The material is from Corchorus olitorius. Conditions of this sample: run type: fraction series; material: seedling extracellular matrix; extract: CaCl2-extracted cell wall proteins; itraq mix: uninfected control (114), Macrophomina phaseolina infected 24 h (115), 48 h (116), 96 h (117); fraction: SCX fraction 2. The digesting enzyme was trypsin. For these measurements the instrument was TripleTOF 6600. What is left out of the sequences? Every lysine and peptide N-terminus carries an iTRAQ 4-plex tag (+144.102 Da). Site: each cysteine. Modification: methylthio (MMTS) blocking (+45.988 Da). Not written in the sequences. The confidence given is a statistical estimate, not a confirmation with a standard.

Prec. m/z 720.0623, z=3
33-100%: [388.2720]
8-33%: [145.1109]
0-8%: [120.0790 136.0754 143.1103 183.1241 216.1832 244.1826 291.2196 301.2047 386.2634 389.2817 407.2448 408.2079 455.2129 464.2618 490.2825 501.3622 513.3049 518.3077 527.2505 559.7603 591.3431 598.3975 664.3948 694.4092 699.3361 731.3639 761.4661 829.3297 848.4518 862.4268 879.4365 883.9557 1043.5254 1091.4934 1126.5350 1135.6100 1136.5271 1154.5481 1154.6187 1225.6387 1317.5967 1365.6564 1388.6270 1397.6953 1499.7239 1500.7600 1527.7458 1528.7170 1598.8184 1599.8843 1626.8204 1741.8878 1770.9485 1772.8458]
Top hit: VYTTSTSLRDEYPIPK
Reliability: fairly confident, 90%
PTMs: only the fixed ones
Chemical formula: C92[13C]6H156N22[15N]2O30
Explained intensity: 64%
Cleavages seen: 7 of 15
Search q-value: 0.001
Species: Corchorus olitorius
Measured neutral mass: 2157.165 Da
Order not fixed by the main ion series: T3-E11
Ion assignments:
136.0754  immonium Y
145.1109  tag ion
216.1832  a1
244.1826  b1
291.2196  y1
388.2720  y2
407.2448  b2
490.2825  b3-H2O
501.3622  y3
591.3431  b4-H2O
598.3975  y4
761.4661  y5
1135.6100  b9-H2O
1397.6953  b11
1770.9485  b14